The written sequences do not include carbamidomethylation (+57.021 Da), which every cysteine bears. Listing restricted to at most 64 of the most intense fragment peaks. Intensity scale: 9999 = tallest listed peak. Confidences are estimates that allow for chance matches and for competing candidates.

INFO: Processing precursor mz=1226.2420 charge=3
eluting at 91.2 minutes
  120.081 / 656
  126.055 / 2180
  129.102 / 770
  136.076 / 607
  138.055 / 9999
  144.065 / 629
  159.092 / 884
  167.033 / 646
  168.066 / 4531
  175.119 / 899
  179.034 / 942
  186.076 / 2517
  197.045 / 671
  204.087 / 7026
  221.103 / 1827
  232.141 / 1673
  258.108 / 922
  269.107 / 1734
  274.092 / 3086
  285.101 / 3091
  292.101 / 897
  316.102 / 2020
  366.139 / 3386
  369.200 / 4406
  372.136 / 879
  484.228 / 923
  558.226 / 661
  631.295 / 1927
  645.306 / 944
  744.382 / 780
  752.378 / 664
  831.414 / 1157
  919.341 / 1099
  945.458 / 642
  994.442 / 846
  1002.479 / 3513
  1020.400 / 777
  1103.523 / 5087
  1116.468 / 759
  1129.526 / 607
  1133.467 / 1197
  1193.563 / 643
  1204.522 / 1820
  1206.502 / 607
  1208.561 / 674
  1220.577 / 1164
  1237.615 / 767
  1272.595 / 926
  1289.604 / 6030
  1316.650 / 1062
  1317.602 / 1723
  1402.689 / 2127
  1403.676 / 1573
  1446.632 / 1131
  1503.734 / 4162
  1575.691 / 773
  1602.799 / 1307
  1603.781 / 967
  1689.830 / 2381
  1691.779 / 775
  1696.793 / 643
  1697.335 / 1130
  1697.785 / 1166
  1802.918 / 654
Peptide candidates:
- M[+15.9949]HSSASNGMTLALEQGDQLSVTLWTGNSIFDHGR, probability 80%
- MH[+15.9949]SSASNGMTLALEQGDQLSVTLWTGNSIFDHGR, probability 10%
- MHSSASNGM[+15.9949]TLALEQGDQLSVTLWTGNSIFDHGR, probability 5%
Source protein: C1q domain-containing protein (LOC127368403, A0A8C4E9R9) | Location: 137-170 | Taxon: Dicentrarchus labrax | Observed mass: 3675.704 Da
Identified fragments for the first candidate: 120.081 imm(F), 159.092 imm(W), 175.119 y1, 221.103 b2-CH4SO, 232.141 y2, 258.108 internal-EQ, 285.101 b2, 366.139 b7^2, 369.200 y3, 372.136 b3, 484.228 y4, 558.226 b11-H2O^2, 631.295 y5, 645.306 y11^2, 744.382 y6, 752.378 y13^2, 831.414 y7, 919.341 b9, 945.458 y8, 994.442 b19^2, 1002.479 y9, 1020.400 b10, 1103.523 y10, 1129.526 b22-NH3^2, 1133.467 b11, 1204.522 b12, 1220.577 precursor-NH3^3, 1272.595 y11-NH3, 1289.604 y11, 1317.602 b13, 1402.689 y12, 1446.632 b14, 1503.734 y13, 1602.799 y14, 1689.830 y15, 1696.793 y32^2, 1802.918 y16

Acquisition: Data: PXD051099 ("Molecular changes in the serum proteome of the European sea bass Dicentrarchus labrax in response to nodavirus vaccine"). The sample was obtained from Dicentrarchus labrax. Sample conditions: material: blood serum. Protein digestion was performed with trypsin. Run on Orbitrap Exploris 480.